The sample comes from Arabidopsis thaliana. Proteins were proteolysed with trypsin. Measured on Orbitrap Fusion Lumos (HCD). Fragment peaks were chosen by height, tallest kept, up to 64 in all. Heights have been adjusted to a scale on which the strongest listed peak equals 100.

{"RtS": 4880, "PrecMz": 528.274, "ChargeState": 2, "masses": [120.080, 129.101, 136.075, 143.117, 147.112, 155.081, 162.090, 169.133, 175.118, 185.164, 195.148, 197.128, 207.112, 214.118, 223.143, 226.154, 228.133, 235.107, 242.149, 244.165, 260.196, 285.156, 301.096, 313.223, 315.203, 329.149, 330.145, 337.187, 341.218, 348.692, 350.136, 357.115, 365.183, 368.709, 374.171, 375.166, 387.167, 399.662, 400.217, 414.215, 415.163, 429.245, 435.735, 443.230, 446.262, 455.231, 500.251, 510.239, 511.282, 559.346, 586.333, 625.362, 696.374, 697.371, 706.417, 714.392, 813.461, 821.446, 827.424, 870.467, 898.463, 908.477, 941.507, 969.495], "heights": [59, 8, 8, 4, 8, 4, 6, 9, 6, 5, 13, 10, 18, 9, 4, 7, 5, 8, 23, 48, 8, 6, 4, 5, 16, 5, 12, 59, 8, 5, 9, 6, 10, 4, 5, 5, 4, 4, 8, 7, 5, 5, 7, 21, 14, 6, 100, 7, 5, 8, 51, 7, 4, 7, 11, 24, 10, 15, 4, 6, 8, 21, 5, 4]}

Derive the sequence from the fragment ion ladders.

The precursor ion (m/z 528.274, charge 2+) has a neutral mass of 1054.533 Da.

Start at 19.018 (water plus a proton) and follow the y series from the C-terminus:
y1 147.112: +128.094 = K
y2 260.196: +113.084 = L/I
y ion 446.262: +186.066 = perhaps W, or A + D, or E + G (order unknown)
y ion 559.346: +113.084 = L/I
y ion 706.417: +147.071 = F
y ion 821.446: +115.029 = D
y ion 908.477: +87.031 = S
Spacing between the final y ion and MH+: 147.06 = F

Reading from the N-terminal end, the b series starts at a proton (1.007):
b2 235.107: +234.100 = perhaps A + Y, or F + S, or H + P (order unknown)
b3 350.136: +115.029 = D

Partial sequence: FSDFL[gap 186.066]LK. Any L could be I.

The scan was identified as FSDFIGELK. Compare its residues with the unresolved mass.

GE weighs 186.064, for the gap of 186.066.
The whole peptide comes to 1054.534 Da, against 1054.533 measured.

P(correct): 0.99
Interpreted peaks:
imm F	120.080
y1-18	129.101
y1	147.112
a2	207.112
b2	235.107
y2	260.196
b3	350.136
y4	446.262
y5	559.346
y6	706.417
y7	821.446
y8	908.477